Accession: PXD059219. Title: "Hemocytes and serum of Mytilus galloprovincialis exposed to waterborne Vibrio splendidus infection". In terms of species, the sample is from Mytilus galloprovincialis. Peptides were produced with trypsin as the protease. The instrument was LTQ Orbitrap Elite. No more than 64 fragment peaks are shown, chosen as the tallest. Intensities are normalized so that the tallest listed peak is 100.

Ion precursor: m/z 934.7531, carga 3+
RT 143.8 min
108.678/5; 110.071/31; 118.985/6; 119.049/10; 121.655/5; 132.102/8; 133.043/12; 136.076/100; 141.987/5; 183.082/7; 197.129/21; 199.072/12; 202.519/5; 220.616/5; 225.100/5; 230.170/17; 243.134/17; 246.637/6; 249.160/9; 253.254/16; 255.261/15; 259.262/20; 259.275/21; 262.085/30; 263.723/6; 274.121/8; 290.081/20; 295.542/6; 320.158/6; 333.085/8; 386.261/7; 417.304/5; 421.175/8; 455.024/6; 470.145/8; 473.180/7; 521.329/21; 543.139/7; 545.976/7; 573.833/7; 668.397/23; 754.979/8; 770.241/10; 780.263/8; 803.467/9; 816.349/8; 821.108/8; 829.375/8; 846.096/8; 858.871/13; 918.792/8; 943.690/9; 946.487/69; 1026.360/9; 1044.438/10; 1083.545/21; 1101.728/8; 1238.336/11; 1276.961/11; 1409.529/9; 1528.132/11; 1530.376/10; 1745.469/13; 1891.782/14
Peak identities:
* 132.10 = y1
* 421.18 = y3
* 521.33 = b2
* 668.40 = b3
* 946.49 = b5
* 1083.55 = b6
* 243.13 = y2-H2O
* 333.09 = internal-GC(cam)D
* 470.15 = internal-DHGC(cam)
* 473.18 = internal-YDHG
* 110.07 = H immonium
* 133.04 = C(cam) immonium
* 136.08 = Y immonium
* 230.17 = cleaved tag
Proposed peptide: YK(tmt)FYDHGC(cam)DQGDYLGGYIC(cam)EI [high, 90%]
Calculated monoisotopic mass: 2801.2304 Da; Mass error: +2.5 ppm; Intensity explained: 42%; Residues whose order the peaks leave open: Y1-K2, Y4-D5, G7-I18, C19-E20